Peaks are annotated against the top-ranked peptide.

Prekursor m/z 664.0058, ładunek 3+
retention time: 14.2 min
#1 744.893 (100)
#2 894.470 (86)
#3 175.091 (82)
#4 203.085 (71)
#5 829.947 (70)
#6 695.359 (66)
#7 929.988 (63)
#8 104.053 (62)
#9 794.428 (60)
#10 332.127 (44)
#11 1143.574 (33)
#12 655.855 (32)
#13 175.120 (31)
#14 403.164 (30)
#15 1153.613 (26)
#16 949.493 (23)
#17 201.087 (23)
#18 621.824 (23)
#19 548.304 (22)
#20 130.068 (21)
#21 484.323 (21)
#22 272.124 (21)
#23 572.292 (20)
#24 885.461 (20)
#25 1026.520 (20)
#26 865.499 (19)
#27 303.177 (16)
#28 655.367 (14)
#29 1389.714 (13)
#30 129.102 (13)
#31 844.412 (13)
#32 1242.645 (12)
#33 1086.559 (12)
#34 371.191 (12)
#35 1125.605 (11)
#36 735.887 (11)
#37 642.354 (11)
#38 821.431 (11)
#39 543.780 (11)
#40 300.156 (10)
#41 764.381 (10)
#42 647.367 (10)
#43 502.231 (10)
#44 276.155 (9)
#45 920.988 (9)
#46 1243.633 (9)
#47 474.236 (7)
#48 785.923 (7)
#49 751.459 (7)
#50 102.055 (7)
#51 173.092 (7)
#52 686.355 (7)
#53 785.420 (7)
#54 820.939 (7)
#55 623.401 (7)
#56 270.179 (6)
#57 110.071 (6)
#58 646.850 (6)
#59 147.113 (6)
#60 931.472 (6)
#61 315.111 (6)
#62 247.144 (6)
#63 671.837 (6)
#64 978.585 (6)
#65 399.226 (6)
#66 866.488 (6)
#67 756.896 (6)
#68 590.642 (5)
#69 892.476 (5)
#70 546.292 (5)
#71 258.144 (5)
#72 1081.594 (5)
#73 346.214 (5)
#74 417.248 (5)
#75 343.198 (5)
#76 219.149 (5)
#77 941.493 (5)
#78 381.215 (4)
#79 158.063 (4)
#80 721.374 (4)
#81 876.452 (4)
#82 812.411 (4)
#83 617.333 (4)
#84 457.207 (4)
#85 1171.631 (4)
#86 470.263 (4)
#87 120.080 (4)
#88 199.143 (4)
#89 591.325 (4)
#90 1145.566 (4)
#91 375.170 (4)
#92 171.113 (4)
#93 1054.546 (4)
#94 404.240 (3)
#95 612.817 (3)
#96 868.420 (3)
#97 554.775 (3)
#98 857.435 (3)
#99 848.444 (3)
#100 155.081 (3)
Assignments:
* 147.11 = y1
* 276.16 = y2
* 548.30 = y5
* 764.38 = y7
* 892.48 = y8
* 949.49 = y9
* 1086.56 = y10
* 543.78 = y10 2+
* 1143.57 = y11
* 572.29 = y11 2+
* 1242.65 = y12
* 621.82 = y12 2+
* 1389.71 = y13
* 695.36 = y13 2+
* 744.89 = y14 2+
* 794.43 = y15 2+
* 829.95 = y16 2+
* 894.47 = y17 2+
* 929.99 = y18 2+
* 203.09 = b2
* 332.13 = b3
* 403.16 = b4
* 502.23 = b5
* 129.10 = y1-H2O
* 258.14 = y2-H2O
* 130.07 = y2-NH3 2+
* 612.82 = y12-H2O 2+
* 686.36 = y13-H2O 2+
* 735.89 = y14-H2O 2+
* 785.42 = y15-H2O 2+
* 820.94 = y16-H2O 2+
* 821.43 = y16-NH3 2+
* 885.46 = y17-H2O 2+
* 920.99 = y18-H2O 2+
* 175.09 = a2
* 375.17 = a4
* 474.24 = a5
* 171.11 = int(AV)
* 173.09 = int(AE-CO)
* 199.14 = int(VV)
* 201.09 = int(AE)
* 219.15 = int(VF-CO)
* 247.14 = int(VF)
* 270.18 = int(AVV)
* 272.12 = int(AEA)
* 300.16 = int(EAV)
* 346.21 = int(VVF)
* 371.19 = int(AEAV)
* 399.23 = int(EAVV)
* 417.25 = int(AVVF)
* 102.06 = immonium E
* 104.05 = immonium M
* 110.07 = immonium H
* 120.08 = immonium F
* 785.92 = y15-H2O 2+ 13C
Sequence: MAEAVVFVGHGKTDGSKEK (confident)
Modifications: none | Formula: C86H140N24O28S | Calculated mass: 1988.9990 Da | Precursor error: -1.7 ppm | Explained intensity: 76% | Backbone bonds with an ion: 15 of 18 | Precursor neutral mass: 1988.996 Da | Order not shown by the fragments: T13-D14, G15-K17

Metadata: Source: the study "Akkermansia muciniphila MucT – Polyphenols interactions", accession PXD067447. Sample organism: Akkermansia muciniphila ATCC BAA-835. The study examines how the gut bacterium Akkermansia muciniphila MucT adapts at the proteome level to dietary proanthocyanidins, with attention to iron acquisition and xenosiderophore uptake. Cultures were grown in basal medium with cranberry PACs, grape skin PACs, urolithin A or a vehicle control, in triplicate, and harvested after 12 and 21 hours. Proteolysis was carried out with trypsin. Note that the data were acquired on Orbitrap Exploris 480 with HCD fragmentation.